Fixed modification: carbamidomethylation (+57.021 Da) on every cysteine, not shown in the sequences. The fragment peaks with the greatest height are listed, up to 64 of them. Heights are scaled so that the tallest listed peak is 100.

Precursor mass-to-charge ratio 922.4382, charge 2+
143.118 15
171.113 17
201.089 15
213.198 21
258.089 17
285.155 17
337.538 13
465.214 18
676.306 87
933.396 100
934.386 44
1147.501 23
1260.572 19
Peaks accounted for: 143.118 (a2), 171.113 (b2), 201.089 (int(AE)), 258.089 (int(PC)), 285.155 (int(NGL)), 465.214 (y4), 676.306 (y6), 933.396 (y8), 1147.501 (y10), 1260.572 (y11)
Assignment: VAENGLLDVPCPNCGTK
Conf.: 0.90
Modifications: only the fixed ones; Molecular formula: C76H126N22O27S2; Calculated monoisotopic mass: 1842.8604 Da; Precursor mass error: +0.8 ppm; Backbone bonds with an ion: 6 of 16; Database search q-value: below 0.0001; Order not shown by the fragments: V1-A2, E3-L6, D8-V9, P10-C11, P12-N13, C14-K17

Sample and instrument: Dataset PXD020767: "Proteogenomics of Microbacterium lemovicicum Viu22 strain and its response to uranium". Taxonomy: Microbacterium sp. LEw-1055. Sample conditions: strain: Viu22. Cleavage enzyme: trypsin. Spectrometer: Q Exactive HF.